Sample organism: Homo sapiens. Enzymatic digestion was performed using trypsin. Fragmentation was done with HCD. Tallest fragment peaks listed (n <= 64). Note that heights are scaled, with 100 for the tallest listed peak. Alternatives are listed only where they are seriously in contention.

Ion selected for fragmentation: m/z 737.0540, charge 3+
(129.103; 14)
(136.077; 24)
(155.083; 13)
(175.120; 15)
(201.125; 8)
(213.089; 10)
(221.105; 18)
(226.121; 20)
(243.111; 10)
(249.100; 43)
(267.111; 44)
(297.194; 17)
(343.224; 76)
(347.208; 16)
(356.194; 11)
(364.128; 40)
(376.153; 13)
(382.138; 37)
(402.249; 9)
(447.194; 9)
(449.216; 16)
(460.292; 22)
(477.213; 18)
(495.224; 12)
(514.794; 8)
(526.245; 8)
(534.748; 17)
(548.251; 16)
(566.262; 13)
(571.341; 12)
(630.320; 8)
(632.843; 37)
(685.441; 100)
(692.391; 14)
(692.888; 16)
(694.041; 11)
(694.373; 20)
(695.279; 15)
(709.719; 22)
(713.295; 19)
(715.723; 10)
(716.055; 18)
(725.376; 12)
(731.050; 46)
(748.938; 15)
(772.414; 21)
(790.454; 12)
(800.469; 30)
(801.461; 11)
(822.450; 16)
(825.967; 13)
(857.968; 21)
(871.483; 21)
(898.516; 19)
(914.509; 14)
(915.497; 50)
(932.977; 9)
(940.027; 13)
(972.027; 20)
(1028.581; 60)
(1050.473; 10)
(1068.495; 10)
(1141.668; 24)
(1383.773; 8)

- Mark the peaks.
  y1: 175.12
int DP: 213.09
int NQ: 243.11
b2-H2O: 249.10
b2: 267.11
y6++: 343.22
y3: 347.21
int INQ: 356.19
b3-H2O: 364.13
b3: 382.14
int DLAM(+15.99): 447.19
y4: 460.29
b4-H2O: 477.21
b4: 495.22
y9++: 514.79
b9++: 534.75
b5-H2O: 548.25
b5: 566.26
y10++: 571.34
y6: 685.44
y12++: 692.39
y12++ isotope: 692.89
y18+++: 694.04
y18+++ isotope: 694.37
b6: 713.30
precursor-CH4SO+++: 715.72
precursor-CH4SO+++ isotope: 716.06
precursor-H2O+++: 731.05
y13++: 748.94
y14-CH4SO++: 790.45
y7: 800.47
y14++: 822.45
y15-CH4SO++: 825.97
y15++: 857.97
y16++: 914.51
y8: 915.50
y17-CH4SO++: 940.03
y17++: 972.03
y9: 1028.58
b9-H2O: 1050.47
b9: 1068.50
y10: 1141.67
y12: 1383.77

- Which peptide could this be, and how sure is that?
  EHDLAM(+15.99)INQLLDDPKLTAR
Match confidence: very strong, 99%